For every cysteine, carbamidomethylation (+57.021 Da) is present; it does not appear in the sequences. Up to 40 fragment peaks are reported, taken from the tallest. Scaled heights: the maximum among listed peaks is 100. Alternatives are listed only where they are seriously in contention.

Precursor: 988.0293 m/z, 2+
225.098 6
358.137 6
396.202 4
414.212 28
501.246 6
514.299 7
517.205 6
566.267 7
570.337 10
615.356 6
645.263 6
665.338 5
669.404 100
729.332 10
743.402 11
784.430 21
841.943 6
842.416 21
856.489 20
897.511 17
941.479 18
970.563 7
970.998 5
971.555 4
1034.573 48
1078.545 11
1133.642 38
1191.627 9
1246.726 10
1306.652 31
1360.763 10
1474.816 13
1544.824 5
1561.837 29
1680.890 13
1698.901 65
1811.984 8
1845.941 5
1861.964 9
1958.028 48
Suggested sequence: YLHSNNIVHLDVRPANL
Assignment confidence: 0.99
PTMs: none
Molecular formula: C88H139N27O25
Error: +0.3 ppm
Share of listed intensity explained: 77%
Backbone bonds with an ion: 13 of 16
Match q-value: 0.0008
Source protein: Protein kinase domain-containing protein (NEMVEDRAFT_v1g205307, A7S1E1)
Protein positions: 136-152
Protein's organism: Nematostella vectensis
Observed mass: 1974.044 Da
Termini: one end was not made by the enzyme
Order not shown by the fragments: P14-L17
Matched peaks: y5 570.337, y6 669.404, y7 784.430, y8 897.511, y9 1034.573, y10 1133.642, y11 1246.726, y12 1360.763, y13 1474.816, y15 1698.901, y16 1811.984, b3 414.212, b4 501.246, b6 729.332, b7 842.416, b8 941.479, b9 1078.545, b10 1191.627, b11 1306.652, b13 1561.837, y11-NH3^2+ 615.356, y15-H2O 1680.890, b3-H2O 396.202, int(HS) 225.098

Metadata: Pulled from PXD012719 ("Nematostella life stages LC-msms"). Sample: Nematostella vectensis. Enzyme: trypsin. The spectra were recorded on Q Exactive. Multiply charged fragments may be listed at their singly charged m/z, since the data were charge-deconvoluted.